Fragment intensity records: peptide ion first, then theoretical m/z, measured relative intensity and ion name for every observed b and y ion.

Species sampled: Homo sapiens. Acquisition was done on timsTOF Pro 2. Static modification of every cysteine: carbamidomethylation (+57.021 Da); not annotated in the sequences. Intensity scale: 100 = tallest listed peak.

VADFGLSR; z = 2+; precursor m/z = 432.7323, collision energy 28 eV
mz:171.113 int:35 [b2]
mz:262.151 int:16 [y2]
mz:286.140 int:25 [b3]
mz:375.235 int:21 [y3]
mz:432.257 int:36 [y4]
mz:433.208 int:14 [b4]
mz:490.230 int:14 [b5]
mz:579.325 int:100 [y5]
mz:694.352 int:30 [y6]

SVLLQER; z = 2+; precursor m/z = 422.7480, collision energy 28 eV
mz:300.192 int:47 [b3]
mz:432.220 int:100 [y3]
mz:545.304 int:76 [y4]
mz:658.388 int:55 [y5]
mz:757.457 int:18 [y6]

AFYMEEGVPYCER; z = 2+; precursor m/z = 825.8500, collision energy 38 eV
mz:219.113 int:39 [b2]
mz:382.176 int:44 [b3]
mz:464.192 int:13 [y3]
mz:513.217 int:24 [b4]
mz:627.255 int:20 [y4]
mz:642.259 int:25 [b5]
mz:724.308 int:100 [y5]
mz:771.302 int:9 [b6]
mz:823.377 int:4 [y6]
mz:828.323 int:10 [b7]
mz:880.398 int:41 [y7]
mz:927.392 int:28 [b8]
mz:1009.441 int:7 [y8]
mz:1138.483 int:24 [y9]
mz:1269.524 int:5 [y10]

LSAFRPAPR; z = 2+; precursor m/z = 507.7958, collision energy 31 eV
mz:272.172 int:38 [y2]
mz:343.209 int:36 [y3]
mz:419.229 int:26 [b4]
mz:440.262 int:100 [y4]
mz:575.330 int:31 [b5]
mz:672.383 int:76 [b6]
mz:814.468 int:9 [y7]
mz:840.473 int:9 [b8]
mz:901.500 int:41 [y8]

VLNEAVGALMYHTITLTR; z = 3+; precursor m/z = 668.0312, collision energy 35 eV
mz:276.167 int:17 [y2]
mz:327.203 int:41 [b3]
mz:456.245 int:7 [b4]
mz:490.298 int:15 [y4]
mz:568.300 int:36 [y9^2]
mz:603.382 int:7 [y5]
mz:624.842 int:26 [y10^2]
mz:660.361 int:34 [y11^2]
mz:688.871 int:47 [y12^2]
mz:704.430 int:100 [y6]
mz:738.406 int:43 [y13^2]
mz:754.409 int:20 [b8]
mz:773.924 int:20 [y14^2]
mz:838.445 int:39 [y15^2]
mz:841.489 int:16 [y7]
mz:895.467 int:31 [y16^2]
mz:952.009 int:7 [y17^2]
mz:998.534 int:7 [b10]
mz:1004.552 int:24 [y8]
mz:1135.593 int:8 [y9]
mz:1248.677 int:6 [y10]
mz:1319.714 int:14 [y11]
mz:1376.735 int:7 [y12]

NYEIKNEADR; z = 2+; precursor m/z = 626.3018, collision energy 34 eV
mz:278.114 int:48 [b2]
mz:290.146 int:7 [y2]
mz:361.183 int:53 [y3]
mz:407.156 int:100 [b3]
mz:490.226 int:8 [y4]
mz:520.240 int:12 [b4]
mz:604.269 int:100 [y5]
mz:648.335 int:7 [b5]
mz:732.363 int:78 [y6]
mz:762.378 int:9 [b6]
mz:845.448 int:83 [y7]
mz:974.490 int:49 [y8]
mz:1077.485 int:18 [b9]
mz:1137.553 int:12 [y9]